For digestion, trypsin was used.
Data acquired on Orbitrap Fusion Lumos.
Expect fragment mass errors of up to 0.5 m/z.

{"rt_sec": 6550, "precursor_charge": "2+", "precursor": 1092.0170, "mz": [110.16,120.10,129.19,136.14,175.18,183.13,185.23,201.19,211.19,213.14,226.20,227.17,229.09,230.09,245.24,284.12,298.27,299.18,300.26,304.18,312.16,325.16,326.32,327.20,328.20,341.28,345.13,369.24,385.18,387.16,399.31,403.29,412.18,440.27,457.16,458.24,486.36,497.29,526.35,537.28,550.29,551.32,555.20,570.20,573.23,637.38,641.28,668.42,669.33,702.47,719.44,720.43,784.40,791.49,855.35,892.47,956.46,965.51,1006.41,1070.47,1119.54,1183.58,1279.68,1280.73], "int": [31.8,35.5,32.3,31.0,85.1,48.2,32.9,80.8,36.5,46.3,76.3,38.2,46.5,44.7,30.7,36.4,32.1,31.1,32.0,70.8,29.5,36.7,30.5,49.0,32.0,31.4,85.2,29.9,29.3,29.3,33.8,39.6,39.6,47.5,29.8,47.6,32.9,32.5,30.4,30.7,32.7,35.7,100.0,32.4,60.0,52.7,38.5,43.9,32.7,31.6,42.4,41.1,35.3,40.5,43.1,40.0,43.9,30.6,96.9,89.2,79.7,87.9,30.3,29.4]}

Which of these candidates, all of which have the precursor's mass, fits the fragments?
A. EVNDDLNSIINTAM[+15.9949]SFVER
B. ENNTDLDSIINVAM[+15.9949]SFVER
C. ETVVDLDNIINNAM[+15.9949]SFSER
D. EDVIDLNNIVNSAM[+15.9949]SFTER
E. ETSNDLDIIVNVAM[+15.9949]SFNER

(A)
b and y ions with a match: 13 for A, 7 for B, 2 for C, 4 for D and 2 for E.

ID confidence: secure
Identified fragments: 175.18 -> y1; 304.18 -> y2; 403.29 -> y3; 550.29 -> y4; 637.38 -> y5; 784.40 -> y6; 855.35 -> y7; 956.46 -> y8; 1070.47 -> y9; 1183.58 -> y10; 229.09 -> b2; 458.24 -> b4; 573.23 -> b5; 385.18 -> y3-18; 325.16 -> b3-18; 555.20 -> b5-18; 201.19 -> a2; 120.10 -> imm(F)